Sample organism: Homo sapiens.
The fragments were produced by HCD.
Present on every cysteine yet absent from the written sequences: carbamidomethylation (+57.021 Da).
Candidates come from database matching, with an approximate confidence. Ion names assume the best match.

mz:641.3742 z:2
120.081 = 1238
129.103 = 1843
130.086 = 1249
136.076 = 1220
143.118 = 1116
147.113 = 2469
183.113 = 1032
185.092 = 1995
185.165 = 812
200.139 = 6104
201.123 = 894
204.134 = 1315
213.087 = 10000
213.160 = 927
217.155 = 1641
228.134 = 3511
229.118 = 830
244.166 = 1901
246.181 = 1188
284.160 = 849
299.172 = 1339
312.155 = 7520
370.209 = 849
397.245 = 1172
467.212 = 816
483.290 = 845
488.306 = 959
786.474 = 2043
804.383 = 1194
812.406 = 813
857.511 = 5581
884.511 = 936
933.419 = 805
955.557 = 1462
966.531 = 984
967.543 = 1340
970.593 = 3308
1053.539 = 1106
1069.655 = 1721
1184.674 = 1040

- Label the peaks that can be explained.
    129.103 y1-H2O
  130.086 y1-NH3
  147.113 y1
  185.092 a2
  185.165 internal-VI-CO
  200.139 internal-NI-CO
  201.123 internal-EV-CO
  213.087 b2
  213.160 internal-VI
  228.134 internal-NI
  229.118 internal-EV
  246.181 y2
  284.160 a3
  299.172 internal-ANI
  312.155 b3
  370.209 internal-IAAN
  488.306 y4
  786.474 y7
  857.511 y8
  970.593 y9
  1069.655 y10

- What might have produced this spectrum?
  PDVIAANILEVK [99%]

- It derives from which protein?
  6-phosphofructo-2-kinase/fructose-2,6-bisphosphatase 2 (PFKFB2, O60825), residues 161 to 172.

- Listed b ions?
  b2 and b3.

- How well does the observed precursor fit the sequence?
  The calculated m/z is 641.3743, so the error is -0.1 ppm.